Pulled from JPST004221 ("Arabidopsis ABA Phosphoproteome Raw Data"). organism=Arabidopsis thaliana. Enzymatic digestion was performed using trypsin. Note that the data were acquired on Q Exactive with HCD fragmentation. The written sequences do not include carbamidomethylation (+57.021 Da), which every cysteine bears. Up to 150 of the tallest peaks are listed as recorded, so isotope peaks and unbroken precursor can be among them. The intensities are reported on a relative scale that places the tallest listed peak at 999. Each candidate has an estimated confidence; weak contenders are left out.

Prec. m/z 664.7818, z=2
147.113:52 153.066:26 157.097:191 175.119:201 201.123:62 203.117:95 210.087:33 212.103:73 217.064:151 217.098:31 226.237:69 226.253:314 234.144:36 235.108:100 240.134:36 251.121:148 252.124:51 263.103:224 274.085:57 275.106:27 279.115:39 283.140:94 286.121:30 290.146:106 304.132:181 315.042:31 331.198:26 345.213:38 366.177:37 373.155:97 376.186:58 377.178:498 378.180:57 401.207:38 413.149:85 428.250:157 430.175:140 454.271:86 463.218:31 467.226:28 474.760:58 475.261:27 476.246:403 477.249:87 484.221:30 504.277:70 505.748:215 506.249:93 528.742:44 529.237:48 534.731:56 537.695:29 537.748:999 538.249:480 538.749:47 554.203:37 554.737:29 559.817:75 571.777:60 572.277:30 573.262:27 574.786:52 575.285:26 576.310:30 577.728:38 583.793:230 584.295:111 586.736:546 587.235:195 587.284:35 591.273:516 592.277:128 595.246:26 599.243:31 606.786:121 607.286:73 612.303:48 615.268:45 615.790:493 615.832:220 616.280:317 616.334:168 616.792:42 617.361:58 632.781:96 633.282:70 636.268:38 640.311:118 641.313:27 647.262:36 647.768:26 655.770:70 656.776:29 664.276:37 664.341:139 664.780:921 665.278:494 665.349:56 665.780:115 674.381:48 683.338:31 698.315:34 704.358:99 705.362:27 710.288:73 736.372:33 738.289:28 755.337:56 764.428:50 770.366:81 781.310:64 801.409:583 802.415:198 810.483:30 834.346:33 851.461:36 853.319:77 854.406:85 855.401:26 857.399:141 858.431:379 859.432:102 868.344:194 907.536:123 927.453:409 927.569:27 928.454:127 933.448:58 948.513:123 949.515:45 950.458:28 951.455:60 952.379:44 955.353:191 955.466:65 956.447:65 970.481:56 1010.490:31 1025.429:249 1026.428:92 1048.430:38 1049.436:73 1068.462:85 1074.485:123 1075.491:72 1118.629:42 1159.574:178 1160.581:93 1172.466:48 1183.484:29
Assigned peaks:
b2: 157.097
y1: 175.119
b3-CH4SO: 240.134
b3-H2O: 286.121
y2: 290.146
b3: 304.132
internal-M[+15.9949]S[+79.9663]: 315.042
b4-H3PO4: 373.155
y3: 377.178
y3 isotope: 378.180
y7²⁺: 401.207
b5-H3PO4: 430.175
y4: 476.246
y4 isotope: 477.249
y10-H3PO4²⁺: 537.748
y10-H3PO4²⁺ isotope: 538.249
y10-H3PO4²⁺ 2nd isotope: 538.749
y10-CH4SO²⁺: 554.737
y5-H2O: 573.262
y10-H2O²⁺: 577.728
y10²⁺: 586.736
y10²⁺ isotope: 587.235
y11-H3PO4²⁺: 587.284
y5: 591.273
y5 isotope: 592.277
precursor-H3PO4²⁺: 615.790
precursor-CH4SO²⁺: 632.781
precursor-CH4SO²⁺ isotope: 633.282
y11²⁺: 636.268
b7-H3PO4: 640.311
b7-H3PO4 isotope: 641.313
precursor-H2O²⁺: 655.770
precursor²⁺: 664.780
precursor²⁺ isotope: 665.278
precursor²⁺ 2nd isotope: 665.780
y6: 704.358
y6 isotope: 705.362
b7: 738.289
b8-H3PO4: 755.337
y7: 801.409
y7 isotope: 802.415
b8: 853.319
b9-H3PO4: 854.406
b9-H3PO4 isotope: 855.401
y8: 858.431
y8 isotope: 859.432
y9-H3PO4: 927.453
y9-H3PO4 isotope: 928.454
b9: 952.379
y9: 1025.429
y9 isotope: 1026.428
y10-H3PO4: 1074.485
y10-H3PO4 isotope: 1075.491
y10: 1172.466
Putative peptide: GVM[+15.9949]S[+79.9663]GPLDVSDR (99%)
Molecular formula: C50H86N15O23PS; Error: +0.8 ppm; Matched intensity: 59%; Bonds covered: 11 of 11; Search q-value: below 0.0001